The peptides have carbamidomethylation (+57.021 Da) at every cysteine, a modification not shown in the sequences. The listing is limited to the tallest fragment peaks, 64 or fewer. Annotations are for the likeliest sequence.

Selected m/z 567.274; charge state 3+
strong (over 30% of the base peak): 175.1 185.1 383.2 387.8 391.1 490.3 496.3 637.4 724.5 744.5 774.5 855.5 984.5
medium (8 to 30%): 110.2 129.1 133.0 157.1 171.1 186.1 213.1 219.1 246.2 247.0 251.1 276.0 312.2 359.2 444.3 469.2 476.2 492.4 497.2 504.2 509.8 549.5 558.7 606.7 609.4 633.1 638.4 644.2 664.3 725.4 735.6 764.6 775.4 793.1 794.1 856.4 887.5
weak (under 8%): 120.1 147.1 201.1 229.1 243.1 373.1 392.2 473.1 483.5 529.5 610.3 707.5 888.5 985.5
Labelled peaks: 185.1: a2, 383.2: y3, 855.5: y7, 744.5: y12^2+, 496.3: y4, 724.5: y6, 175.1: y1, 984.5: y8, 609.4: y5, 312.2: y2, 213.1: b2, 110.2: imm(H), 664.3: y11^2+, 157.1: y1-18 or y2^2+, 549.5: y9^2+, 856.4: y7 isotope, 725.4: y6 isotope, 606.7: y10^2+, 985.5: y8 isotope, 610.3: y5 isotope, 373.1: b3, 707.5: y6-17
Assignment: LVCDDLEMDLLAHR
Probability: 99%
Mods: only the fixed ones
Chemical formula: C71H118N20O24S2
Monoisotopic mass: 1698.8069 Da
Share of listed intensity explained: 40%
Backbone bonds with an ion: 12 of 13
Measured neutral mass: 1698.800 Da
Order not fixed by the main ion series: L1-V2

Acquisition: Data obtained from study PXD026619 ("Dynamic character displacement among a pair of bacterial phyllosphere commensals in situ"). Organisms in this study: Rhizobium sp. Leaf68 and Sphingomonas sp. Leaf257. The proteins underwent trypsin digestion. The measurements used Orbitrap Fusion as the mass spectrometer and HCD for fragmentation. The fragment scans are low resolution (about ±0.5 m/z).